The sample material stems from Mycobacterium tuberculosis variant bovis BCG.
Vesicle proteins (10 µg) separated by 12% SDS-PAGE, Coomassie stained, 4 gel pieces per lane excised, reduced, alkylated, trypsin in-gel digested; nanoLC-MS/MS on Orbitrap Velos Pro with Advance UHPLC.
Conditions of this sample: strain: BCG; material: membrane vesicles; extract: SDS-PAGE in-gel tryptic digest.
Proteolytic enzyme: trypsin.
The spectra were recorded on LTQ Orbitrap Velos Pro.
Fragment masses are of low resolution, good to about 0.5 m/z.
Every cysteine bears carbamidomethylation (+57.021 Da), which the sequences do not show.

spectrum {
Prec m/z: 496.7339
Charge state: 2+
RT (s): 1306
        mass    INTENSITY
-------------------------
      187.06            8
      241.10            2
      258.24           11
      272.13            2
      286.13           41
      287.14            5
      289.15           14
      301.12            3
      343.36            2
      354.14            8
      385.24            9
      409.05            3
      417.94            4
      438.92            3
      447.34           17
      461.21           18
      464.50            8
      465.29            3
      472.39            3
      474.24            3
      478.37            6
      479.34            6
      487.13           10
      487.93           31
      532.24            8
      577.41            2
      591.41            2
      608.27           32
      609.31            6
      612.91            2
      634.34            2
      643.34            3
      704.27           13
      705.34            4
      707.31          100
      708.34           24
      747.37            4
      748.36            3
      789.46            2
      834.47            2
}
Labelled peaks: y_2 +NR 289.15, y_4 +GD 461.21, y_5 +M[Oxidation] 608.27, y_6 +V 707.31, y_6++ 354.14, y_7++ +W 447.34, b_2 +VW 286.13, b_3 +V 385.24, b_4 +M[Oxidation] 532.24, b_6 +GD 704.27, y_2-NH3 272.13, a_2 258.24, parent-H2O++ 487.93, y_5 M+1 609.31, b_6 M+1 705.34, y_6 M+1 708.34
Peptide: VWVM[Oxidation]GDNR 99%
Error: -1.3 ppm; Bonds covered: 5 of 7; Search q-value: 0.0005; Source protein: Signal peptidase I (lepB, P9WKA1); Position in protein: 233-240; Order not fixed by the main ion series: G5-D6, N7-R8